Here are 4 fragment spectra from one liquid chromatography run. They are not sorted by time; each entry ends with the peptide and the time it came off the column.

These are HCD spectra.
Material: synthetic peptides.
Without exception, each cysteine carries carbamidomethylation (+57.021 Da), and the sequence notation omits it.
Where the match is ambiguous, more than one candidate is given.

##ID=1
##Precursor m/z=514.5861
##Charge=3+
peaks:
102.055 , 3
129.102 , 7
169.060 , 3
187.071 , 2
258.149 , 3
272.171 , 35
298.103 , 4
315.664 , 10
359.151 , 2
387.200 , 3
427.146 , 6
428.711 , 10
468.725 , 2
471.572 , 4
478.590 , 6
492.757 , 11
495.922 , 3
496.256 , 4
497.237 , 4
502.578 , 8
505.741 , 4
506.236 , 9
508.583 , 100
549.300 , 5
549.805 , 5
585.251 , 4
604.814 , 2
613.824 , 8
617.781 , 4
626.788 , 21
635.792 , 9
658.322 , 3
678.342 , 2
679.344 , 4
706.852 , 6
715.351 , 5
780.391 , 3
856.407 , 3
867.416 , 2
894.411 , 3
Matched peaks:
102.055: a1
169.060: b2-H2O
187.071: b2
258.149: y4 2+
272.171: y2
298.103: b3-H2O
315.664: y5 2+
387.200: y3
427.146: b4-H2O
428.711: y7 2+
471.572: y12 3+
492.757: y8 2+
508.583: prec-H2O 3+
549.300: y9 2+
549.805: y9 2+ isotope
585.251: PEDKD internal
604.814: y10-H2O 2+
613.824: y10 2+
626.788: b11-H2O 2+
635.792: b11 2+
678.342: y11 2+
706.852: y12 2+
856.407: y7
894.411: b8-H2O
Possible identities:
- EGEELKPEDKDPR (confidence 99%)
Retention time: 15.6 min

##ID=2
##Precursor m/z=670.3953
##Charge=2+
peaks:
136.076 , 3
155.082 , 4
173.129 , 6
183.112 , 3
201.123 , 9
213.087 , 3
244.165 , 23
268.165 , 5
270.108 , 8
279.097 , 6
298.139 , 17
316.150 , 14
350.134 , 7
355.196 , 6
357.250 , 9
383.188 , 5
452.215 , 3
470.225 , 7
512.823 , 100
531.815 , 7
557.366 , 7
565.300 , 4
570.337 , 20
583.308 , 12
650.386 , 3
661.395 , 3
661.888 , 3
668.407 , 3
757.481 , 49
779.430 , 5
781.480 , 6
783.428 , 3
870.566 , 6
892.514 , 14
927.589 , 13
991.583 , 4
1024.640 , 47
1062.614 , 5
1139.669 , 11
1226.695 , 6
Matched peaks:
155.082: PG internal
173.129: a2
183.112: b2-H2O
201.123: b2
213.087: DP internal
244.165: y2
268.165: PGI internal
270.108: DPG internal
298.139: b3-H2O
316.150: b3
355.196: PGIS internal
357.250: y3
452.215: b5-H2O
470.225: b5
512.823: y10 2+
557.366: y5
565.300: b6-H2O
570.337: y11 2+
583.308: b6
661.395: prec-H2O 2+
661.888: prec-NH3 2+
757.481: y7
783.428: b8
870.566: y8
927.589: y9
1024.640: y10
1139.669: y11
1226.695: y12
Possible identities:
- LSDPGISITVLPK (confidence 99%)
Retention time: 44.4 min

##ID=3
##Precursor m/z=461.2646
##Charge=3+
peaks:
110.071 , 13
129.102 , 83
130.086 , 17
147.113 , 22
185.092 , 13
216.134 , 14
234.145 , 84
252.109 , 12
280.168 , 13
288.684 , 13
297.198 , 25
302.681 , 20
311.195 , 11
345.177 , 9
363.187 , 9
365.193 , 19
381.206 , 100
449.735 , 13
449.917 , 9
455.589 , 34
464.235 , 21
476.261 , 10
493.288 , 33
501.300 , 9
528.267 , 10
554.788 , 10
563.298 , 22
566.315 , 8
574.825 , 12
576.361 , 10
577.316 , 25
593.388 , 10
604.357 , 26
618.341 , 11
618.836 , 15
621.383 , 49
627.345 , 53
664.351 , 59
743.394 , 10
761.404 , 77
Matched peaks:
110.071: H immonium
129.102: b2 2+
130.086: y1-NH3
147.113: y1
185.092: PS internal
216.134: y2-H2O
234.145: y2
252.109: NH internal
302.681: b5-NH3 2+
311.195: b5 2+
345.177: y3-H2O
363.187: y3
365.193: LNH internal
381.206: y7 2+
449.735: y8 2+
455.589: prec-NH3 3+
464.235: y4
493.288: KLNH internal
501.300: b9-H2O 2+
528.267: PSLTE internal
554.788: y10-NH3 2+
563.298: y10 2+
566.315: b10-NH3 2+
574.825: b10 2+
577.316: y5
593.388: a5
604.357: b5-NH3
618.341: b11 2+
618.836: y11-NH3 2+
621.383: b5
627.345: y11 2+
664.351: y6
743.394: y7-H2O
761.404: y7
Possible identities:
- KKLNHPSLTESK (confidence 99%)
Retention time: 12.5 min

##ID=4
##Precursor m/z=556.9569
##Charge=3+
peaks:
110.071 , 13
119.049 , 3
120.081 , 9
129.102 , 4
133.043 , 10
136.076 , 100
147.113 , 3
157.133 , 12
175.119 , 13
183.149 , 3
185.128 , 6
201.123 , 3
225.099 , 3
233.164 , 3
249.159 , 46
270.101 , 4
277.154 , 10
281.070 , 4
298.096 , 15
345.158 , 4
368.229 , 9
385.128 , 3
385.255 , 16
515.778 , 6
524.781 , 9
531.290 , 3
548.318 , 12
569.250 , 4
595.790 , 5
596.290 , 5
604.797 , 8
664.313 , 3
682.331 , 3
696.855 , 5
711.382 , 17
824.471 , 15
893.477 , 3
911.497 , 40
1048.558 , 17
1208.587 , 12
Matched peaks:
110.071: H immonium
133.043: C(cam) immonium
136.076: Y immonium
157.133: LA-CO internal
175.119: y1
185.128: LA internal
201.123: SL internal
225.099: HS internal
249.159: a2
270.101: CH-CO internal
277.154: b2
298.096: CH internal
345.158: AIC internal
368.229: y3-NH3
385.128: CHS internal
385.255: y3
515.778: y8-H2O 2+
524.781: y8 2+
531.290: y4-NH3
548.318: y4
595.790: y9-H2O 2+
596.290: y9-H2O 2+ isotope
604.797: y9 2+
682.331: b11-H2O 2+
696.855: y11 2+
711.382: y5
824.471: y6
911.497: y7
1048.558: y8
1208.587: y9
Possible identities:
- YLAICHSLYYPIR (confidence 99%)
Retention time: 40.4 min